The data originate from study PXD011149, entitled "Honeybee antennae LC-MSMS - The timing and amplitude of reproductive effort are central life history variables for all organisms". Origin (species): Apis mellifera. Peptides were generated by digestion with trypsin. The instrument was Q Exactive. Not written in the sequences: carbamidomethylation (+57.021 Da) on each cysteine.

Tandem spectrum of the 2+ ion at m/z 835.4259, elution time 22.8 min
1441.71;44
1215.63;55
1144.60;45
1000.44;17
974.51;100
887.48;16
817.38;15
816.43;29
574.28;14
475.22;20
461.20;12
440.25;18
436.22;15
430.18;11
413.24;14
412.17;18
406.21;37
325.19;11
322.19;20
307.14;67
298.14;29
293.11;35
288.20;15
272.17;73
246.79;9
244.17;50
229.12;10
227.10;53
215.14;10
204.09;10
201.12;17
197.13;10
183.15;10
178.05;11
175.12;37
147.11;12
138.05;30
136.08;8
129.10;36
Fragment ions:
175.12	y(1)
816.43	y(7)
887.48	y(8)
974.51	y(9)
1144.60	y(11)
1215.63	y(12)
229.12	b(2)
201.12	a(2)
298.14	int PEA
Suggested sequence: VEPEAGLSASQQNLAR, probability 90%
Modified residues: none
Molecular formula: C69H116N22O26
Calculated mass: 1668.8431 Da
Precursor mass error: -3.5 ppm
Cleavages seen: 7 of 15
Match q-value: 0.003